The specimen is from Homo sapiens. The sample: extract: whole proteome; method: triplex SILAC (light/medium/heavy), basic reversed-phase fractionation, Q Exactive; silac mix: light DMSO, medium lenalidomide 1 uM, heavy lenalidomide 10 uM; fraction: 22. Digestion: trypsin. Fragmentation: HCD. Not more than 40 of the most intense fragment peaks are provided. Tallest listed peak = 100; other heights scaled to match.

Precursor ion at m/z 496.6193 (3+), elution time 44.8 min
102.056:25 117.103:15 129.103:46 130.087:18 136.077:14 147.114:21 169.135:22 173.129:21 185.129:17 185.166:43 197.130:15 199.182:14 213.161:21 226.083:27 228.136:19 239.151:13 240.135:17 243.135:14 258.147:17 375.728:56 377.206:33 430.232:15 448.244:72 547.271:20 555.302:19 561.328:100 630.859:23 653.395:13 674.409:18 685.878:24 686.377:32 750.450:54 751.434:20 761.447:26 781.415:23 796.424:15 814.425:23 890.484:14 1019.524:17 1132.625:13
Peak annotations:
Imm-E 102.056
y1-H2O 129.103
y1-NH3 130.087
y1 147.114
internal LA 185.129
b2 228.136
internal LE 243.135
y2-H2O 258.147
y3 377.206
y4-H2O 430.232
y4 448.244
y5 561.328
y11++ 630.859
y6 674.409
y12-H2O++ 685.878
y12-NH3++ 686.377
y7 761.447
b7-H2O 796.424
b7 814.425
y8 890.484
y9 1019.524
y10 1132.625
Putative IDs:
1) VQKLEESLLATEK (prob. 0.99)
Modifications: none
Chemical formula: C65H114N16O23
Monoisotopic mass: 1486.8243 Da
Precursor error: +7.9 ppm
Bonds covered: 10 of 12
Protein: Kinesin-like protein KIF15 (KIF15, Q9NS87)
Protein positions: 956-968
Species: Homo sapiens